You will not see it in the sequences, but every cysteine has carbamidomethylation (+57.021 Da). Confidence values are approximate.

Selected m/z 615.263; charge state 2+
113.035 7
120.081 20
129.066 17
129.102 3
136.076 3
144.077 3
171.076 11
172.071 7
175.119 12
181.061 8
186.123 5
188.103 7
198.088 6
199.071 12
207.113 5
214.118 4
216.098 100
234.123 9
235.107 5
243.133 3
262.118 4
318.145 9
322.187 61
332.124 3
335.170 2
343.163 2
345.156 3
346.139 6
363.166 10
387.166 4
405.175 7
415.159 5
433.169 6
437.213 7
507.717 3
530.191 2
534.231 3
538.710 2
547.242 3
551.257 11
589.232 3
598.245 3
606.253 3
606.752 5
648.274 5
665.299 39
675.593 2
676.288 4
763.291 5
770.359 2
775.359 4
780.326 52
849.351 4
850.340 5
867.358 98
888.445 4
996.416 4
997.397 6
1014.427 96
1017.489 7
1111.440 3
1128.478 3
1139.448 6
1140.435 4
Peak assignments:
* 175.119 = y1 +R
* 322.187 = y2 +F
* 437.213 = y3 +D
* 551.257 = y4 +N
* 665.299 = y5 +N
* 780.326 = y6 +N(deam)
* 867.358 = y7 +S
* 1014.427 = y8 +F
* 507.717 = y8^2
* 1128.478 = y9 +N
* 216.098 = b2 +TN
* 363.166 = b3 +F
* 534.231 = y4-NH3
* 648.274 = y5-NH3
* 849.351 = y7-H2O
* 850.340 = y7-NH3
* 996.416 = y8-H2O
* 997.397 = y8-NH3
* 1111.440 = y9-NH3
* 198.088 = b2-H2O
* 199.071 = b2-NH3
* 345.156 = b3-H2O
* 346.139 = b3-NH3
* 433.169 = b4-NH3
* 188.103 = a2
* 335.170 = a3
* 606.253 = p-H2O^2
* 606.752 = p-NH3^2
* 207.113 = int(FS-CO)
* 234.123 = int(NF-CO)
* 235.107 = int(FS)
* 262.118 = int(NF)
* 120.081 = immonium F
Shortlist:
* TNFSN(deam)NNDFR, 99%
Chemical formula: C51H72N16O20 | Intensity explained: 80% | Bond coverage: 9 of 9 | Species: Homo sapiens

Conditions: Species of origin: Homo sapiens. The enzyme used for digestion was trypsin. The experiment used HCD for fragmentation.